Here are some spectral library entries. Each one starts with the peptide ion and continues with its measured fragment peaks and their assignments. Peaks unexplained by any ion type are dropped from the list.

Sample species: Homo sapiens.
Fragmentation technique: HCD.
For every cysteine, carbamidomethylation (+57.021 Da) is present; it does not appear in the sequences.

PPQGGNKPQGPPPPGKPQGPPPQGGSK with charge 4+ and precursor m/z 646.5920
101.072 | 118 Q immonium
129.103 | 739 y1-H2O+
147.113 | 122 y1+
195.113 | 321 b2+
252.136 | 141 int(GPP)
283.140 | 178 int(PQG)
283.177 | 124 int(PGK)
323.171 | 136 b3+
380.231 | 180 int(PPGK)
384.206 | 136 y8++
477.284 | 157 int(PPPGK)
481.247 | 172 b10++
525.273 | 998 y11++
622.333 | 554 y26++++
622.579 | 342 y26++++ isotope
642.084 | 100 precursor-H2O++++
642.333 | 156 precursor-NH3++++
642.586 | 100 precursor-NH3++++ isotope
670.352 | 300 y7+
679.353 | 363 b7+
703.864 | 275 b15++
714.886 | 621 y15++
754.396 | 175 y24+++
763.410 | 933 y16++
767.405 | 478 y8+
811.937 | 384 y17++
824.426 | 999 y9+
840.446 | 355 y18++
1049.539 | 672 y11+
Chance of being right: 99%

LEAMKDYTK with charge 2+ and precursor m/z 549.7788
129.102 | 790 y1-H2O+
130.086 | 263 y1-NH3+
136.075 | 219 Y immonium
147.113 | 372 y1+
215.139 | 999 a2+
243.133 | 673 b2+
248.160 | 84 y2+
314.169 | 272 b3+
411.222 | 291 y3+
428.714 | 356 y7++
446.205 | 93 int(AMKD)
484.229 | 345 y8-H2O++
493.236 | 256 y8++
526.251 | 291 y4+
654.345 | 529 y5+
785.387 | 393 y6+
856.423 | 976 y7+
985.458 | 269 y8+
Chance of being right: 99%